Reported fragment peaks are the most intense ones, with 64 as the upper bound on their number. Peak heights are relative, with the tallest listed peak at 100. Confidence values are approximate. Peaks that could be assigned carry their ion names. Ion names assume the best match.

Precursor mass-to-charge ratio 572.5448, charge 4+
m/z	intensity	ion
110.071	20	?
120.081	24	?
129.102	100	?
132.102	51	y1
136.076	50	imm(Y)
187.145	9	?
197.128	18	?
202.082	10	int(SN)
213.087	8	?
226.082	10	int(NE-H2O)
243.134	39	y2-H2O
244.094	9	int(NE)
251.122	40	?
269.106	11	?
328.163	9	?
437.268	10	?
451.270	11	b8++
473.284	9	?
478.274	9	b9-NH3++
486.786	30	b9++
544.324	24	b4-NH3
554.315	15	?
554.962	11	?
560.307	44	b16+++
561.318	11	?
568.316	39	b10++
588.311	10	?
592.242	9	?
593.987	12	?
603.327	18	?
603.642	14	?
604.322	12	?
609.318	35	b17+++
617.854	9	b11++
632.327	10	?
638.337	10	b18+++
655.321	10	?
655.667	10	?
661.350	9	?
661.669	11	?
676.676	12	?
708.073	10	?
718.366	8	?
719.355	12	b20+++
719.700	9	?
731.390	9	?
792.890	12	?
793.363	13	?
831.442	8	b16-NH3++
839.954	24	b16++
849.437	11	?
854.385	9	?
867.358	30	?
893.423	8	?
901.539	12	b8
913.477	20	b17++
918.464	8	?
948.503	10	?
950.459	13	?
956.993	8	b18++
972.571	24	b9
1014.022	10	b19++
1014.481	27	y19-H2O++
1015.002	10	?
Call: KLYRPGSVAYVSRSGGM(+15.99)SNEL
How sure: very likely
Not ruled out: none close
Molecular formula: C98H159N29O32S; Explained intensity: 47%; Cleavages seen: 9 of 20; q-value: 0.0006; Stretches of unproven order: K1-V8, S12-G16

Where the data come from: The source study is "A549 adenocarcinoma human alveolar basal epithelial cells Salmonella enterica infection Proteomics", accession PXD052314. Species listed for the study: Escherichia coli and Homo sapiens. Recorded for this sample: strain: A549; material: cells. Digestion enzyme: none used. The fragmentation method was HCD, and the measurements were made on Orbitrap Exploris 480.